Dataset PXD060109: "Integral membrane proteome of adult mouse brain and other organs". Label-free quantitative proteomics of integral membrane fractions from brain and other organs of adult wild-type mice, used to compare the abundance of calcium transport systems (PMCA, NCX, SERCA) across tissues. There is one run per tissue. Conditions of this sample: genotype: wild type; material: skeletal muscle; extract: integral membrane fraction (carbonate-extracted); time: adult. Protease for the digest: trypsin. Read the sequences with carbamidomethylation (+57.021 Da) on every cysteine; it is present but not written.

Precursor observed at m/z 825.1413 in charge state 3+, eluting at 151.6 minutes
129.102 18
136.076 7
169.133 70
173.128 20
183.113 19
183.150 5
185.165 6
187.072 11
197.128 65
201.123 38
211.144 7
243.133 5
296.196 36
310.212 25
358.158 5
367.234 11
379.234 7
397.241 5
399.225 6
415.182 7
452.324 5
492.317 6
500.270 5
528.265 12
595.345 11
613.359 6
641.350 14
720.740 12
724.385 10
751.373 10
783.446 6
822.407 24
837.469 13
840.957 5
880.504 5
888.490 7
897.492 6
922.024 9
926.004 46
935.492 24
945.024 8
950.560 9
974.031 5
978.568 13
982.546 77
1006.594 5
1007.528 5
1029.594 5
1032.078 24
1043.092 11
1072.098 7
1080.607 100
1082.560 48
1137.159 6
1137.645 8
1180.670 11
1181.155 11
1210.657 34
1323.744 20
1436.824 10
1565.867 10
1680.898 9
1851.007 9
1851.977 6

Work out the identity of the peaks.
751.373: y6+
822.407: y7+
935.492: y8+
1082.560: y9+
1210.657: y10+
1323.744: y11+
1436.824: y12+
1565.867: y13+
783.446: y13++
1680.898: y14+
840.957: y14++
897.492: y15++
1851.007: y16+
926.004: y16++
982.546: y17++
1032.078: y18++
1080.607: y19++
720.740: y19+++
1137.159: y20++
1180.670: y21++
201.123: b2+
187.072: y2-H2O+
888.490: y15-H2O++
974.031: y17-NH3++
1072.098: y19-NH3++
183.113: b2-H2O+
296.196: b3-H2O+
492.317: b5-H2O+
173.128: a2+
169.133: internal-PV-CO
183.150: internal-LP-CO
197.128: internal-PV
211.144: internal-LP
243.133: internal-EL
310.212: internal-LPV
358.158: internal-LDE
367.234: internal-PVIG
397.241: internal-SLPV
399.225: internal-IGLD
415.182: internal-GLDE
595.345: internal-PVIGLD
136.076: imm(Y)

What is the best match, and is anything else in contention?
- ISLPVIGLDELLKFIARNYLEG: secure, 99%